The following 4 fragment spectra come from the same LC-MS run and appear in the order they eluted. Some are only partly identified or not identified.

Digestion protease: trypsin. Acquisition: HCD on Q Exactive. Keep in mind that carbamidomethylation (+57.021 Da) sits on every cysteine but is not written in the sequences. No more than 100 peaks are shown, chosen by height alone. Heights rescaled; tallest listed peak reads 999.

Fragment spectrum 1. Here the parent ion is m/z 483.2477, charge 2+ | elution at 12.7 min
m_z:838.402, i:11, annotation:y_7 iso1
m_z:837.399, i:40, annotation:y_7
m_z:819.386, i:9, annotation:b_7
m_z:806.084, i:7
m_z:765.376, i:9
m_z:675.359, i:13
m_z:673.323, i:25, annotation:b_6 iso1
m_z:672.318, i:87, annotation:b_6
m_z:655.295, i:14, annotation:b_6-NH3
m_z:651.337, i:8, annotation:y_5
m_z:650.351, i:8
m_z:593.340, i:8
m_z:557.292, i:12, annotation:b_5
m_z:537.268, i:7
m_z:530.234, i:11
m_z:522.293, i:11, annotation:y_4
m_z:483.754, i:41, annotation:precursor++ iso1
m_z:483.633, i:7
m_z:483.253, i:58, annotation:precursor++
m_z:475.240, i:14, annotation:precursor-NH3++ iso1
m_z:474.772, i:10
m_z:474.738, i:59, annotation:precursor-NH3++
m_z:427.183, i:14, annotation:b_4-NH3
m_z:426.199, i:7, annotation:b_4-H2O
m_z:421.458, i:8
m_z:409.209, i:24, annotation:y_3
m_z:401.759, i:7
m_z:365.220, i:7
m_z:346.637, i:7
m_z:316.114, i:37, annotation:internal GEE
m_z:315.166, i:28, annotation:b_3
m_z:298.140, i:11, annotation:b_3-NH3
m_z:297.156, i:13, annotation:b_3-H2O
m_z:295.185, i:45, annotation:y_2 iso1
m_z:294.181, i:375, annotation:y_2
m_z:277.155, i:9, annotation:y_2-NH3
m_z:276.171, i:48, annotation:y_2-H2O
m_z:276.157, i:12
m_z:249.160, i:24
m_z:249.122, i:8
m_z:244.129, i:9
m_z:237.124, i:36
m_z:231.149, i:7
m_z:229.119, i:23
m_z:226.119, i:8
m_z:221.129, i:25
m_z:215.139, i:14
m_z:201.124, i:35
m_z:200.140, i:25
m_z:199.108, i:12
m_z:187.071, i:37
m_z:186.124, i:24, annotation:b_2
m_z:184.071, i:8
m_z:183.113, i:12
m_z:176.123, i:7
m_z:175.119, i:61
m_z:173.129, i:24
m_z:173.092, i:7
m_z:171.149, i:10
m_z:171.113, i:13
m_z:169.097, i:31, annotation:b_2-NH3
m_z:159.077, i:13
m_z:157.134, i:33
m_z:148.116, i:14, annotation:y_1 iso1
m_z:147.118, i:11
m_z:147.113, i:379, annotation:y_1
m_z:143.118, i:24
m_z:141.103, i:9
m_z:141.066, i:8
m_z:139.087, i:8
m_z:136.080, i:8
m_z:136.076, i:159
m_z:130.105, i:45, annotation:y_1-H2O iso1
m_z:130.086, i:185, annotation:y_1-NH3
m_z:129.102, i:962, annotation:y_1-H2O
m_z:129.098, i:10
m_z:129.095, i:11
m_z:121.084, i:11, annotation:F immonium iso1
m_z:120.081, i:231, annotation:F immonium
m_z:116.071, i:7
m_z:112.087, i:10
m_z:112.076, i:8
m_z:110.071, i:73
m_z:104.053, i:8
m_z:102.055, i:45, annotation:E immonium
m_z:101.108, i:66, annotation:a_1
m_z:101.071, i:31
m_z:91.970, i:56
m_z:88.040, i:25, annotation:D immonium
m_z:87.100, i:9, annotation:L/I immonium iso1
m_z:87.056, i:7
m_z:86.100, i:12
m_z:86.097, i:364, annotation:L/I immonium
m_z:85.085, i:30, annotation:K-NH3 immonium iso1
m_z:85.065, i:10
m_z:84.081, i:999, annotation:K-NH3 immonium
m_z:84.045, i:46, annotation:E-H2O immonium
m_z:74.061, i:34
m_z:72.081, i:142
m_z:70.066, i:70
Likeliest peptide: KGEELDFK 90%
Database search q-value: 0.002

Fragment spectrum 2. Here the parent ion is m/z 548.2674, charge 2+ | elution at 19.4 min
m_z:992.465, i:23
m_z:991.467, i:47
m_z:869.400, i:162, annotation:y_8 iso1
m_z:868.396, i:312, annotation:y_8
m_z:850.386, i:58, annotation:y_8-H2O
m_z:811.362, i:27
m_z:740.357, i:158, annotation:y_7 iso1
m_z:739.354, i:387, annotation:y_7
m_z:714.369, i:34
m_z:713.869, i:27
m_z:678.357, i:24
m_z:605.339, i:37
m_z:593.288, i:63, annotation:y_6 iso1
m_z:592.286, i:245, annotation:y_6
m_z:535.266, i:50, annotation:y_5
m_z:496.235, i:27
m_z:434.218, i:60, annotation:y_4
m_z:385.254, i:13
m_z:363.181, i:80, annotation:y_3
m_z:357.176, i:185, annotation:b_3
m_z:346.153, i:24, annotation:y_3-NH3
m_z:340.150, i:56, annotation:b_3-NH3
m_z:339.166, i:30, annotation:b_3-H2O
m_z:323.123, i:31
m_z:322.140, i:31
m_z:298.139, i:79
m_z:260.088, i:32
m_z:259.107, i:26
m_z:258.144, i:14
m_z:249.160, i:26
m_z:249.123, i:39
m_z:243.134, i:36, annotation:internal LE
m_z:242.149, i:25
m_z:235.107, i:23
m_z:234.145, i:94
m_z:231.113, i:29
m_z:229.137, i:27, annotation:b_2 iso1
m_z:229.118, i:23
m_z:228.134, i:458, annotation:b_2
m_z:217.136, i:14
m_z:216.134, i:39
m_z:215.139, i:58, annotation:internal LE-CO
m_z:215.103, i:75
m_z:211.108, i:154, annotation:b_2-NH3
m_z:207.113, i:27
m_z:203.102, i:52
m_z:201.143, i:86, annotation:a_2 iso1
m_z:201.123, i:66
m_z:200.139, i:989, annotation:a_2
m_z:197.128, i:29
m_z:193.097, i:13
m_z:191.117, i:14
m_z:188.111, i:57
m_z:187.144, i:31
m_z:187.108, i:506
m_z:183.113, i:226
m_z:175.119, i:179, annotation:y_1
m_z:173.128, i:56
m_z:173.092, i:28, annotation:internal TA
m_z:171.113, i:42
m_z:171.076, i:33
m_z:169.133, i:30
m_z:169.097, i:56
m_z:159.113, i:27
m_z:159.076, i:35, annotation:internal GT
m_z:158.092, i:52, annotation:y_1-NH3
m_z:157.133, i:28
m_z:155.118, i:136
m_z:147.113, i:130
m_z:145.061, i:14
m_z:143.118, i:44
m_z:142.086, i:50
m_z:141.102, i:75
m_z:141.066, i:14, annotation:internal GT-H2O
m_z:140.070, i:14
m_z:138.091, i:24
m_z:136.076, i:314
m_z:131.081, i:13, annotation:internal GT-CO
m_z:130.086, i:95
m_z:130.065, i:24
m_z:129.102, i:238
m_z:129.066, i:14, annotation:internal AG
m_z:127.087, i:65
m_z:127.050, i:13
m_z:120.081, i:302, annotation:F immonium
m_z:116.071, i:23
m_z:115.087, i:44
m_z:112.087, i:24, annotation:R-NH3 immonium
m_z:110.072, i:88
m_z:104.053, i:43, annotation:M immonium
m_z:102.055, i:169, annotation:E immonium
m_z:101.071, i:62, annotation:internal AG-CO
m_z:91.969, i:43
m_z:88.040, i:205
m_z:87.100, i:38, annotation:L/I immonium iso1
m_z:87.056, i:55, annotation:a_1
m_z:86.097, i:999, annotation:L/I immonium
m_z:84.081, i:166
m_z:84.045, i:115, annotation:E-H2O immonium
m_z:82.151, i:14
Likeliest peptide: NLEFGTAGMR 99%
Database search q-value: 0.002

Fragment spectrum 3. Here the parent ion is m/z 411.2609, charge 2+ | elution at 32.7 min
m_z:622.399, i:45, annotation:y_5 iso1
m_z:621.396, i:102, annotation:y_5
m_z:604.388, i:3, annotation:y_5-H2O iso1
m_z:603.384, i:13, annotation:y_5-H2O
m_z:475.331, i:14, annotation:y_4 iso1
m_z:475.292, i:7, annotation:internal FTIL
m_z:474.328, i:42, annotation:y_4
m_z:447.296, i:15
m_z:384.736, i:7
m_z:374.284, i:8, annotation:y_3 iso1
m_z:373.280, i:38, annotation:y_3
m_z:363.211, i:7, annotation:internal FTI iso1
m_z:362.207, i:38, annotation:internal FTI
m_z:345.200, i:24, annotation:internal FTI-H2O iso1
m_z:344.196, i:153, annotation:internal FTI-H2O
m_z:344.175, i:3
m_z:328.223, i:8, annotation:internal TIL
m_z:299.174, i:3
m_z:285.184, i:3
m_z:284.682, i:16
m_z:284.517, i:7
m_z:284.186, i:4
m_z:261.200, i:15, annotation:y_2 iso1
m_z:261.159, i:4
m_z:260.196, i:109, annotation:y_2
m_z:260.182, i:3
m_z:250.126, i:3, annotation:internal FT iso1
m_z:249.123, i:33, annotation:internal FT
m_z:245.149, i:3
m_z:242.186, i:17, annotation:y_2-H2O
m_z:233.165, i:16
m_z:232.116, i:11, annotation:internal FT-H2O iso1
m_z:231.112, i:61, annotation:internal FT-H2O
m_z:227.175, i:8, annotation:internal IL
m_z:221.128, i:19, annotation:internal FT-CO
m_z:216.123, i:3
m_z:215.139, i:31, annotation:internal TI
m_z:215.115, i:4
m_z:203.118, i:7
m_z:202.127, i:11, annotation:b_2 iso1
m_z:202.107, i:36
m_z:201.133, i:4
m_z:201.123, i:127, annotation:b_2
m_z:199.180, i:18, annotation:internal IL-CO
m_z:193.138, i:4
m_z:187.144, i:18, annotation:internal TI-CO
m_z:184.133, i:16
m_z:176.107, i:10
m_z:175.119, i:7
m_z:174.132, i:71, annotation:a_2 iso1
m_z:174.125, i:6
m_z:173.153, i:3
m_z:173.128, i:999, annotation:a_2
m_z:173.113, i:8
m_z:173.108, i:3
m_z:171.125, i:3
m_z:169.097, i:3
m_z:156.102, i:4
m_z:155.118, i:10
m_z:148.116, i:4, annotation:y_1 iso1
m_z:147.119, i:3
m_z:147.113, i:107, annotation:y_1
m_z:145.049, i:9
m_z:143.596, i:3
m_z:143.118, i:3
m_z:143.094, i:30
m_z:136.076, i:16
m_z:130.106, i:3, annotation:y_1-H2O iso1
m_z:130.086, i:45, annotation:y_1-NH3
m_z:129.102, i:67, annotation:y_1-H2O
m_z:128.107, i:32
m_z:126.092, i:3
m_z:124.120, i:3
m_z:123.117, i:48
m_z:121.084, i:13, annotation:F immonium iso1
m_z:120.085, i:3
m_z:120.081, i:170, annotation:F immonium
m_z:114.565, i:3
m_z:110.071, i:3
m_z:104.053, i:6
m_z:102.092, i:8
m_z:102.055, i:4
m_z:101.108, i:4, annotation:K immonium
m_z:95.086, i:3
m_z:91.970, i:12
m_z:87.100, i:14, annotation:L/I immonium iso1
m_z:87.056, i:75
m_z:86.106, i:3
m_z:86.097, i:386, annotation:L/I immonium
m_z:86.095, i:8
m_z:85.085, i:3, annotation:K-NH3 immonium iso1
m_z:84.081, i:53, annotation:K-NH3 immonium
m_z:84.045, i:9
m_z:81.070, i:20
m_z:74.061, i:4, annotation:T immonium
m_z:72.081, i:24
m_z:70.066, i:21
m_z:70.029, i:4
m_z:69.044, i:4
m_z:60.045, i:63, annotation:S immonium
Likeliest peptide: ISFTILK 45%; alternatively ISFTLLK 45%

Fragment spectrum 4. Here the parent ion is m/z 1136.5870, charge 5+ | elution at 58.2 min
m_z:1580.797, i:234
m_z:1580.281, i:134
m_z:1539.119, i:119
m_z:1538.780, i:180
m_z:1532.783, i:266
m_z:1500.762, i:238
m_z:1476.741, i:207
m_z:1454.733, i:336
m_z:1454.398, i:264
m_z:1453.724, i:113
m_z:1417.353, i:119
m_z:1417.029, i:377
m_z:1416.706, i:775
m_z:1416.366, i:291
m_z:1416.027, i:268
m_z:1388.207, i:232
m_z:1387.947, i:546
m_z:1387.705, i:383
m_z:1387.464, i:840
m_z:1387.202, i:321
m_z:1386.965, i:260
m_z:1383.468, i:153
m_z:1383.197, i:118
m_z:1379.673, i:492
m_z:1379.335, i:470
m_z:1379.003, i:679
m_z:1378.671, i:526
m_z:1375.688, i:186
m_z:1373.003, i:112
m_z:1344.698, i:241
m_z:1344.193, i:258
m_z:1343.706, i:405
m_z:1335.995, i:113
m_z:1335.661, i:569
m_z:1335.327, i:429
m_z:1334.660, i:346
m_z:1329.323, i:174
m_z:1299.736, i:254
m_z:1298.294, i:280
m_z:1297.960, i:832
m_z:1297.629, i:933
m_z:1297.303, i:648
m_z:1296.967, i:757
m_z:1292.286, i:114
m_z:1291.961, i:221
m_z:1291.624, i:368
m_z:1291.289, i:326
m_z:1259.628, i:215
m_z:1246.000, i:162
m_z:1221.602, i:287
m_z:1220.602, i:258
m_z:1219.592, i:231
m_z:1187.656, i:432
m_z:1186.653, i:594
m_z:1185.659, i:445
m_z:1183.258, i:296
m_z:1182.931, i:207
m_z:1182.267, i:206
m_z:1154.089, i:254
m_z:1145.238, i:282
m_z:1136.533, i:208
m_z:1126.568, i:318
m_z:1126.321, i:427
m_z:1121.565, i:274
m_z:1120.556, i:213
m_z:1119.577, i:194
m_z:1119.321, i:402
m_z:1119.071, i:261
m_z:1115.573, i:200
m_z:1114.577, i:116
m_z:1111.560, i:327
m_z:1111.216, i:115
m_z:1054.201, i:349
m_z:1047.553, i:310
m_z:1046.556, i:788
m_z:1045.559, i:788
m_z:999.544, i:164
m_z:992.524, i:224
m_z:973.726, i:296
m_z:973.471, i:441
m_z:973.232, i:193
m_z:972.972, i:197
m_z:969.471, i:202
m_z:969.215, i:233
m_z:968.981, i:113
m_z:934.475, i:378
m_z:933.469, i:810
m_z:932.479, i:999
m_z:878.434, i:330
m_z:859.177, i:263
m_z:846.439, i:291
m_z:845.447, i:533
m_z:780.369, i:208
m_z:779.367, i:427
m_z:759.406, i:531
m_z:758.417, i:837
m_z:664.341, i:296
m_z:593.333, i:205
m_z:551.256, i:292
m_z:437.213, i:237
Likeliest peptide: unassigned